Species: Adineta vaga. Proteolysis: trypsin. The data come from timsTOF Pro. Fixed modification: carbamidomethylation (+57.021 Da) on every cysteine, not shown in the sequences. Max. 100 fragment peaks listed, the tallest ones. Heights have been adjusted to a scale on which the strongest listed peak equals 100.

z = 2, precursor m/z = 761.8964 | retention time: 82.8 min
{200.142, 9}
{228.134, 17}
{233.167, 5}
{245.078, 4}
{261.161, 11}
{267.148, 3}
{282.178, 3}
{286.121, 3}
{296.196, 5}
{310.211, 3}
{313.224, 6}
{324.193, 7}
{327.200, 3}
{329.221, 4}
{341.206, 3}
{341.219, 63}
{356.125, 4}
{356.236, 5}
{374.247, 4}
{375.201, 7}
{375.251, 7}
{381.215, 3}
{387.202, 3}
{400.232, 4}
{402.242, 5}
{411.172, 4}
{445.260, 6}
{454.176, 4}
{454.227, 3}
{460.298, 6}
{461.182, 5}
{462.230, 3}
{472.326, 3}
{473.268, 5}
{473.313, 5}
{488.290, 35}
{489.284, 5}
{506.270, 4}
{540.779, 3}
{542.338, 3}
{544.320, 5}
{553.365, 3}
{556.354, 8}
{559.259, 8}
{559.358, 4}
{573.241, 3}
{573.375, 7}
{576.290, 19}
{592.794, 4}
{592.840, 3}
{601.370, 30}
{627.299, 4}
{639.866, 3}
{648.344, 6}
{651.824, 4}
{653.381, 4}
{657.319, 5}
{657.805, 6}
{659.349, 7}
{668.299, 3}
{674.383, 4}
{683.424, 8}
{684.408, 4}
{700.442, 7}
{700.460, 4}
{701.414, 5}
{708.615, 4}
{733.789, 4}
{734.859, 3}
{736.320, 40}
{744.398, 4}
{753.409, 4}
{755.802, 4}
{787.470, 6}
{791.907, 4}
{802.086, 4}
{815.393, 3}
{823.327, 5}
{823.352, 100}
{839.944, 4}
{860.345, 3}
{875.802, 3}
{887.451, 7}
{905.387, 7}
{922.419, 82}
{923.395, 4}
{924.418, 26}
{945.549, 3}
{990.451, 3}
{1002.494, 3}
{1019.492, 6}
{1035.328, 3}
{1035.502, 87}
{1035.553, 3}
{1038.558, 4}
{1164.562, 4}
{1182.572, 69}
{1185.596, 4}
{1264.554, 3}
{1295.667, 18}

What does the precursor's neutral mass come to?
Multiplying (m/z − 1.00728) by 2 gives a neutral mass of 1521.778 Da.

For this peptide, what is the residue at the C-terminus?
Arginine (R).

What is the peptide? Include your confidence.
NLLFLVSCNWTR
Match probability: 0.95

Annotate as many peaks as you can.
  200.142 a2
  228.134 b2
  233.167 internal LF-CO
  261.161 internal LF
  313.224 a3
  324.193 b3-NH3
  341.219 b3
  374.247 internal LLF
  461.182 internal VSCN
  473.313 internal LFLV
  488.290 b4
  559.259 y4-NH3
  573.375 a5
  576.290 y4
  601.370 b5
  683.424 b6-NH3
  700.442 b6
  736.320 y5
  787.470 b7
  823.352 y6
  905.387 y7-NH3
  922.419 y7
  1035.502 y8
  1164.562 y9-H2O
  1182.572 y9
  1295.667 y10

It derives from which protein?
Protein-lysine N-methyltransferase XAT740_LOCUS48688 (XAT740_LOCUS48688, A0A816BJT1, Adineta ricciae), residues 276 to 287; the same sequence is also encoded elsewhere (other genes: 5).